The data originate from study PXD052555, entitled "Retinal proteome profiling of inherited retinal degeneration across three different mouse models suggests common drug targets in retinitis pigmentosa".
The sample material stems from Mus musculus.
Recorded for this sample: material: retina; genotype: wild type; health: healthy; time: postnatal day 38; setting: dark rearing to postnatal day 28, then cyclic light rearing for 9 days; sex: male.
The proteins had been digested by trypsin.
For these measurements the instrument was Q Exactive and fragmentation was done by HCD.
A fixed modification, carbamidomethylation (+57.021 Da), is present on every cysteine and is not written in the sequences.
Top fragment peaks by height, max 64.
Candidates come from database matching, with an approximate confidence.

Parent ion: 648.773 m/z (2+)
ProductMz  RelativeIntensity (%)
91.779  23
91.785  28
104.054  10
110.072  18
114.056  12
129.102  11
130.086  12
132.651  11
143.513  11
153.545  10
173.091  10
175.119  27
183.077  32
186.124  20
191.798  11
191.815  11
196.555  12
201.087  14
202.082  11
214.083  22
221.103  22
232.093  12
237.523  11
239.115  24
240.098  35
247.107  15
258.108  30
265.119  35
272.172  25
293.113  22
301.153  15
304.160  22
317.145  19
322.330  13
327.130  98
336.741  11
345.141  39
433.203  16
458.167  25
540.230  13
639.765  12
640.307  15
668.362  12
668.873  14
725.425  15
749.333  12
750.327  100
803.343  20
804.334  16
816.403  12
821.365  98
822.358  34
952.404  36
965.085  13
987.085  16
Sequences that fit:
1. (ac)-ASGSMATSEEER - very strong, 99%
PTMs: acetylation on the N-terminus
Explained intensity: 55%
Bond coverage: 9 of 11
Organism: Mus musculus
Observed mass: 1295.531 Da
Order not shown by the fragments: T7-E9
Marked peaks:
- 175.119: y(1)
- 304.160: y(2)
- 433.203: y(3)
- 750.327: y(6)
- 821.365: y(7)
- 952.404: y(8)
- 114.056: b(1)
- 201.087: b(2)
- 258.108: b(3)
- 345.141: b(4)
- 804.334: y(7)-NH3
- 183.077: b(2)-H2O
- 240.098: b(3)-H2O
- 327.130: b(4)-H2O
- 458.167: b(5)-H2O
- 173.091: a(2)
- 317.145: a(4)
- 639.765: precursor-H2O^2
- 214.083: SGS-H2O internal
- 232.093: SGS internal
- 104.054: imm. M